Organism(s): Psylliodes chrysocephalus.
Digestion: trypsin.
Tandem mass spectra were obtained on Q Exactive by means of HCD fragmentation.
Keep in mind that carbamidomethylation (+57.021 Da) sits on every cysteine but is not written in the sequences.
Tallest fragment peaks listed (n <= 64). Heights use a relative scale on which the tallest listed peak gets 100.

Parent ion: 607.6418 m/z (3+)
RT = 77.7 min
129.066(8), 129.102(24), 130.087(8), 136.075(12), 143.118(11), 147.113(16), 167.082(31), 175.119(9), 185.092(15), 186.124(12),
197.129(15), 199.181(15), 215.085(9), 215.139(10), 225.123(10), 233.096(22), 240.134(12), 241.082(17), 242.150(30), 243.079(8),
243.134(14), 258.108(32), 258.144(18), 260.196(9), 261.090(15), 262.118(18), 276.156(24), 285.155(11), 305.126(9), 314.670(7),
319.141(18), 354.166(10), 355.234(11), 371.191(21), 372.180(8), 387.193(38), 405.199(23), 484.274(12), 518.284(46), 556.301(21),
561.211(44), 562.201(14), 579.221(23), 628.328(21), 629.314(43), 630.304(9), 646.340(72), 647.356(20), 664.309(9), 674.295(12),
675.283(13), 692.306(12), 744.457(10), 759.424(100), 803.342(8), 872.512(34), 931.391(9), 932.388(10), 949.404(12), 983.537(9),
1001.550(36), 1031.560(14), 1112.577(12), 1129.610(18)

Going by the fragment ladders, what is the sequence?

The precursor ion (m/z 607.6418, charge 3+) has a neutral mass of 1819.904 Da.

y series (read from the C-terminus; start 19.018, water plus a proton):
y1 147.113: +128.095 = K
y2 276.156: +129.043 = E
y3 405.199: +129.043 = E
y4 518.284: +113.085 = L/I
y5 646.340: +128.056 = Q
y6 759.424: +113.084 = L/I
y7 872.512: +113.088 = L/I
y8 1001.550: +129.038 = E
y9 1129.610: +128.060 = Q
Last y -> MH+ (whole peptide): 691.30 = a gap (residues unknown)

b series, read from the N-terminus, beginning at a proton (1.007):
b2 261.090: +260.083 = maybe E + M; order not shown
b ion 579.221: +318.131 = a gap (residues unknown)
b ion 692.306: +113.085 = L/I
b ion 949.404: +257.098 = maybe A + W, or C(+57.02) + P, or E + Q; order not shown

What the steps support is {260.083}{318.131}LQELLQLEEK; they leave the rest open. Each L may be isoleucine.

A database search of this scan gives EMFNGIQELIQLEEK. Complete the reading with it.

- EM: calculated 260.083, observed 260.083
- FNG: calculated 318.133, observed 318.131
Its calculated mass is 1819.903 Da, and the precursor gives 1819.904.

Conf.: secure, 99%
Assignments: {"129.102": "y1-H2O", "130.087": "y1-NH3", "147.113": "y1", "215.139": "internal EL-CO", "225.123": "internal EL-H2O", "233.096": "a2", "242.150": "internal IQ", "243.079": "b2-H2O", "243.134": "internal EL", "258.108": "internal QE", "258.144": "y2-H2O", "261.090": "b2", "262.118": "internal FN", "276.156": "y2", "285.155": "internal NGI", "314.670": "y5-H2O++", "319.141": "internal FNG", "355.234": "internal LIQ", "371.191": "internal IQE", "405.199": "y3", "484.274": "internal IQEL", "518.284": "y4", "556.301": "y9-H2O++", "561.211": "b5-H2O", "562.201": "b5-NH3", "579.221": "b5", "628.328": "y5-H2O", "629.314": "y5-NH3", "646.340": "y5", "664.309": "a6", "674.295": "b6-H2O", "675.283": "b6-NH3", "692.306": "b6", "759.424": "y6", "803.342": "b7-NH3", "872.512": "y7", "931.391": "b8-H2O", "932.388": "b8-NH3", "949.404": "b8", "983.537": "y8-H2O", "1001.550": "y8", "1112.577": "y9-NH3", "1129.610": "y9"}